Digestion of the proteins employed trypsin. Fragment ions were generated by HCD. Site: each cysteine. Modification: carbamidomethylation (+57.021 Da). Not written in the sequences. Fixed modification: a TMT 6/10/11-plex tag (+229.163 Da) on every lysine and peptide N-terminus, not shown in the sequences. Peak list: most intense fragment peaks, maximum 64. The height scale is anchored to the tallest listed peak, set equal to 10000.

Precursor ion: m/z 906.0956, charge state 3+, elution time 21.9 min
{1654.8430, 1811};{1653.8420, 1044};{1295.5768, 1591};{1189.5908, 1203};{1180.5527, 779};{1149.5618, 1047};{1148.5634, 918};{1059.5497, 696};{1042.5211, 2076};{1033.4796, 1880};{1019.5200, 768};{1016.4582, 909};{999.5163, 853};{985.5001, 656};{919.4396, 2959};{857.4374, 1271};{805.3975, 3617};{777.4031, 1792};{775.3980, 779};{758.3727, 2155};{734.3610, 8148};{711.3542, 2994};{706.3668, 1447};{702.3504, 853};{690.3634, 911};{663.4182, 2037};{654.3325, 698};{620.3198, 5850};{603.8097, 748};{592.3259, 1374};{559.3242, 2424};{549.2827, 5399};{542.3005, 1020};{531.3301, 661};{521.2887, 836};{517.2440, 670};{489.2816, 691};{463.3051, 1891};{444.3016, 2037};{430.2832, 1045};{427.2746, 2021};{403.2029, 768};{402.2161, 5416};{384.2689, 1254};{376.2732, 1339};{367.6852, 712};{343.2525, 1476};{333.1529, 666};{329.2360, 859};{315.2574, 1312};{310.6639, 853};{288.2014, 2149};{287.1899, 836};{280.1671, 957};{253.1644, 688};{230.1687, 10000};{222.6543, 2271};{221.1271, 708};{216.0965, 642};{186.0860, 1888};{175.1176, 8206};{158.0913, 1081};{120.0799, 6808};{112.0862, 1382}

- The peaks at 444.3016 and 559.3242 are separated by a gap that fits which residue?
  Measured gap 115.0226 versus residue mass 115.0269: a match to aspartate (D).

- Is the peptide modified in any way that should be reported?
  No modification to report.

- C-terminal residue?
  Arginine, written R.

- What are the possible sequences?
  #1 GDFANANNFDNTFGQVSEDLRR (prob. 99%)

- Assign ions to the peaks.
  112.0862 [immonium R-NH3]; 120.0799 [immonium F]; 158.0913 [y_1-NH3]; 175.1176 [y_1]; 186.0860 [internal AN]; 216.0965 [internal NT]; 222.6543 [y_3(2+)]; 230.1687 [whole tag]; 280.1671 [y_4(2+)]; 287.1899 [b_1]; 333.1529 [internal FAN]; 402.2161 [b_2]; 427.2746 [y_3-NH3]; 444.3016 [y_3]; 521.2887 [a_3]; 542.3005 [y_4-NH3]; 549.2827 [b_3]; 559.3242 [y_4]; 592.3259 [a_4]; 603.8097 [y_10(2+)]; 620.3198 [b_4]; 654.3325 [y_11(2+)]; 702.3504 [y_12-H2O(2+)]; 706.3668 [a_5]; 711.3542 [y_12(2+)]; 734.3610 [b_5]; 758.3727 [y_6-NH3]; 775.3980 [y_6]; 777.4031 [a_6]; 805.3975 [b_6]; 857.4374 [y_7-NH3]; 919.4396 [b_7]; 985.5001 [y_8-NH3]; 1016.4582 [b_8-NH3]; 1033.4796 [b_8]; 1042.5211 [y_9-NH3]; 1059.5497 [y_9]; 1180.5527 [b_9]; 1189.5908 [y_10-NH3]; 1295.5768 [b_10]